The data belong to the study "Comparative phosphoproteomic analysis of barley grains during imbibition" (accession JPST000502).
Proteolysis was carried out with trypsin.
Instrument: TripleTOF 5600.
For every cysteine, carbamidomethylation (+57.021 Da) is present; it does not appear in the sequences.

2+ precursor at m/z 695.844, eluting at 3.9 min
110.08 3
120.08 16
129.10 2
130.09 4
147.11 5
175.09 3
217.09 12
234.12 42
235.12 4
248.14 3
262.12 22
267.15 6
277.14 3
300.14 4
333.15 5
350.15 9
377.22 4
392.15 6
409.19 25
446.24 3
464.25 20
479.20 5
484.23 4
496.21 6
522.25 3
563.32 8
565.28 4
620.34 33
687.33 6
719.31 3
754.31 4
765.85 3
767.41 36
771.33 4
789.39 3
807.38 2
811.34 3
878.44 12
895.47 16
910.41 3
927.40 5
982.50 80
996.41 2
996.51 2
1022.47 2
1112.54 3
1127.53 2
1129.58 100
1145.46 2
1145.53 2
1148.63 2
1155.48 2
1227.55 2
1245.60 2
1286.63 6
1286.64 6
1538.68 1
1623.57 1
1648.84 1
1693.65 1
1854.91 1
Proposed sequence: NFFSQFGVSMVK
Confidence: almost certain
Elemental formula: C65H95N15O17S | Calculated mass: 1389.6751 Da | Explained intensity: 79% | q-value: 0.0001 | Precursor neutral mass: 1389.673 Da | Order not fixed by the main ion series: N1-F2, M10-V11
Labelled peaks:
110.08 3 unassigned
120.08 16 imm F
129.10 2 unassigned
130.09 4 unassigned
147.11 5 y1
175.09 3 unassigned
217.09 12 unassigned
234.12 42 a2
235.12 4 unassigned
248.14 3 unassigned
262.12 22 b2
267.15 6 unassigned
277.14 3 unassigned
300.14 4 unassigned
333.15 5 QFG internal
350.15 9 unassigned
377.22 4 y3
392.15 6 b3-NH3
409.19 25 b3
446.24 3 y4-H2O
464.25 20 y4
479.20 5 unassigned
484.23 4 unassigned
496.21 6 b4
522.25 3 unassigned
563.32 8 y5
565.28 4 y10++
620.34 33 y6
687.33 6 precursor-NH3++
719.31 3 unassigned
754.31 4 b6-NH3
765.85 3 unassigned
767.41 36 y7
771.33 4 b6
789.39 3 unassigned
807.38 2 unassigned
811.34 3 b7-NH3
878.44 12 y8-NH3
895.47 16 y8
910.41 3 b8-NH3
927.40 5 unassigned
982.50 80 y9
996.41 2 unassigned
996.51 2 unassigned
1022.47 2 unassigned
1112.54 3 y10-NH3
1127.53 2 unassigned
1129.58 100 y10
1145.46 2 unassigned
1145.53 2 unassigned
1148.63 2 unassigned
1155.48 2 unassigned
1227.55 2 b11-NH3
1245.60 2 unassigned
1286.63 6 unassigned
1286.64 6 unassigned
1538.68 1 unassigned
1623.57 1 unassigned
1648.84 1 unassigned
1693.65 1 unassigned
1854.91 1 unassigned